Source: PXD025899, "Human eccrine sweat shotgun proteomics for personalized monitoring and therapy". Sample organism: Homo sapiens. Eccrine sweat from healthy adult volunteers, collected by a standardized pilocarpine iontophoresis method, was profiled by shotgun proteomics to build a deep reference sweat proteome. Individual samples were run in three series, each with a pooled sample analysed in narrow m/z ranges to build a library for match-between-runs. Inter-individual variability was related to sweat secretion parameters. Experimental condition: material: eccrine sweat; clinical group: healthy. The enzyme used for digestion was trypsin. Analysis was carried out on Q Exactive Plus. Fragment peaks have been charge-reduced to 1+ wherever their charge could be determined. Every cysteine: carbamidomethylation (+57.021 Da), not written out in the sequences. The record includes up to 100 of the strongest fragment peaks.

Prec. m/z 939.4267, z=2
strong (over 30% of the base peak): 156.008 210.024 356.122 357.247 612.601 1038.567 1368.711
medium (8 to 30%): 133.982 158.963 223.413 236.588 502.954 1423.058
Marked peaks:
357.25,y3 +IPK
1368.71,y11
Candidates:
1. QM(+15.99)M(+15.99)SELLFECYGIPK (0.60)
2. anything else (0.40)